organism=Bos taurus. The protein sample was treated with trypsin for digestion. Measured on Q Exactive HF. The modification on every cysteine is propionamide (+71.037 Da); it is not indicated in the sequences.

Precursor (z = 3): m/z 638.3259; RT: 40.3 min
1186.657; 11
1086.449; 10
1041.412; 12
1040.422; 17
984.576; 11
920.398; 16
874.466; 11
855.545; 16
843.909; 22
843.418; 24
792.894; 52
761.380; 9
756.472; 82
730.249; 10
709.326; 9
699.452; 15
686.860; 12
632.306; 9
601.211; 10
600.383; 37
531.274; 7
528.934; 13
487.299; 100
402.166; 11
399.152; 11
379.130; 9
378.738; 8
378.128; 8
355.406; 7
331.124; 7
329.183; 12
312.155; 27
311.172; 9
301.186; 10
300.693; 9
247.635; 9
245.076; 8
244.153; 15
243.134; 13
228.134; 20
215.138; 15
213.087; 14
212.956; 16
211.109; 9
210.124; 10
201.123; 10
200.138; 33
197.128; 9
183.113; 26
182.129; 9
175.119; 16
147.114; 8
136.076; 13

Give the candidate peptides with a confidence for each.
#1 QVTPDGESDEVGVIPSKR - firm

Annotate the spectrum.
175.119 -> y1, 183.113 -> VT-H2O internal, 200.138 -> a2, 201.123 -> VT internal, 210.124 -> b2-H2O, 211.109 -> b2-NH3, 213.087 -> PD internal, 228.134 -> b2, 244.153 -> y4^2+, 245.076 -> DE internal, 300.693 -> y5^2+, 301.186 -> a3, 311.172 -> b3-H2O, 312.155 -> b3-NH3, 329.183 -> b3, 378.738 -> y7^2+, 399.152 -> PDGE internal, 487.299 -> y4, 528.934 -> y15^3+, 600.383 -> y5, 601.211 -> PDGESD internal, 686.860 -> y13^2+, 699.452 -> y6, 709.326 -> b7-H2O, 756.472 -> y7, 792.894 -> y15^2+, 843.418 -> y16^2+, 855.545 -> y8, 984.576 -> y9, 1040.422 -> b10-H2O, 1041.412 -> b10-NH3, 1186.657 -> y11